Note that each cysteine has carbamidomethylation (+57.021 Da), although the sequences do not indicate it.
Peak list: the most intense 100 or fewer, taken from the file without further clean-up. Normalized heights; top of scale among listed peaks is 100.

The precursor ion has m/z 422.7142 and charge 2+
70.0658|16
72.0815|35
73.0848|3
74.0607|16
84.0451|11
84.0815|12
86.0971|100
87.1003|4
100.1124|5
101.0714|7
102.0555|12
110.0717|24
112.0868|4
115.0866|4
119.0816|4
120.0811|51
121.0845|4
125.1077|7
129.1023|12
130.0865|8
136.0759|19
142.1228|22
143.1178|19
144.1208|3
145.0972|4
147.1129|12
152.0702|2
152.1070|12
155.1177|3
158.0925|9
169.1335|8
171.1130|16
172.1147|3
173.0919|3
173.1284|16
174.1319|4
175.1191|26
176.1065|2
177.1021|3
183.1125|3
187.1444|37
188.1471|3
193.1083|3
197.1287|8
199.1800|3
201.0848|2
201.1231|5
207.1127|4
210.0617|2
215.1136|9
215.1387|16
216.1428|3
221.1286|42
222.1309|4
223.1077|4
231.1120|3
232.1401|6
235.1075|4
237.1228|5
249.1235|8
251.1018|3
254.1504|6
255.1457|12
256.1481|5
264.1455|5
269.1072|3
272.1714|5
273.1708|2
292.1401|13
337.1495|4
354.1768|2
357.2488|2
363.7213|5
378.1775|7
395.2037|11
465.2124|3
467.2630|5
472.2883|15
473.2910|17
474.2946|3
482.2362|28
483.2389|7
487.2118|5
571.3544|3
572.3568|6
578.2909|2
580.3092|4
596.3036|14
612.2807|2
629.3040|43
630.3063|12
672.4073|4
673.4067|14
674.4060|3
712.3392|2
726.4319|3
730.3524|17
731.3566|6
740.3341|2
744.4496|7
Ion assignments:
- y1 +K, 147.1129
- y5, 596.3036
- b2 +TF, 249.1235
- y1-H2O, 129.1023
- y1-NH3, 130.0865
- y5-H2O, 578.2909
- b2-H2O, 231.1120
- a1, 74.0607
- a2, 221.1286
- Imm-K-NH3, 84.0815
- Imm-F, 120.0811
- Imm-F 13C, 121.0845
- a2 13C, 222.1309
Peptide: TFNSTFK, likely

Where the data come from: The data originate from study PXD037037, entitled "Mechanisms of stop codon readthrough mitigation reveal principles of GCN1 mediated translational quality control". Species in the dataset: Caenorhabditis elegans and Homo sapiens. The protease used was trypsin. Instrument: Q Exactive HF; fragmentation: HCD.